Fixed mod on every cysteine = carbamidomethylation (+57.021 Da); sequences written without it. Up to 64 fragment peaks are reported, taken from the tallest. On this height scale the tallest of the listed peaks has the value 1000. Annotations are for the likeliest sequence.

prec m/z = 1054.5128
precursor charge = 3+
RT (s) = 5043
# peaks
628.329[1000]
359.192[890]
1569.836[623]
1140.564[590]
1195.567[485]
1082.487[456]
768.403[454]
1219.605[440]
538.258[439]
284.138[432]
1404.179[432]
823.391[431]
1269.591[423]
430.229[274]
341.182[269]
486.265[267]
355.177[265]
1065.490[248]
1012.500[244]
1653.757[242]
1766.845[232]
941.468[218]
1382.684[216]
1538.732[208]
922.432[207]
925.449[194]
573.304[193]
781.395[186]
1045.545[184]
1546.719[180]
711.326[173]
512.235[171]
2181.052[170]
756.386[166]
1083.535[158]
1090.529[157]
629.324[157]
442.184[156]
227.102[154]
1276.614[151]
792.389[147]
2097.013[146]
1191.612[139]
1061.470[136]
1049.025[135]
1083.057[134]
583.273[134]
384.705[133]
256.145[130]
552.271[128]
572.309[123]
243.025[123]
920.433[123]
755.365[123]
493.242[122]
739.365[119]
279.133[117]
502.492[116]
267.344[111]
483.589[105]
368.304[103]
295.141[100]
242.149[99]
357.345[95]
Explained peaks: y3 +PDK at 359.192, y4 +A at 430.229, y6 +PT at 628.329, y7 +Q at 756.386, y9 +GQ at 941.468, y10 +A at 1012.500, y11 +A at 1083.535, y12 +G at 1140.564, y13 +E at 1269.591, y14 +L at 1382.684, y20 at 2097.013, y20(2+) at 1049.025, y27(2+) at 1404.179, b3 +APW at 355.177, b10 at 1065.490, b12 +PN at 1276.614, y3-18 at 341.182, y7-17 at 739.365, internal PELGD at 512.235, internal PELGDA at 583.273
Sequence: APWPELGDAQPNPDKYLEGAAGQQPTAPDK, fairly high, 90%
Mods: none
Formula: C140H209N37O47
Calculated mass: 3160.5102 Da
Backbone bonds with an ion: 13 of 29
Organism: Homo sapiens
Observed mass: 3160.517 Da
Residues whose order the peaks leave open: A1-W3, P4-Q10, P11-N12, P13-Y16, G22-Q23, P25-T26, P28-K30

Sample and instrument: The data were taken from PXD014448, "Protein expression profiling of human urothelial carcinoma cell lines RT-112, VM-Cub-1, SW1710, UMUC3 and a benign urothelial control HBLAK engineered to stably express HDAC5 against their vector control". Organism: Homo sapiens. Sample details: strain: SW1710; material: cultured cells; genotype: empty vector control; health: urothelial carcinoma; medium: DMEM GlutaMAX with 10% fetal calf serum. Protein digestion was performed with trypsin. The spectra come from Q Exactive, and fragmentation was by HCD.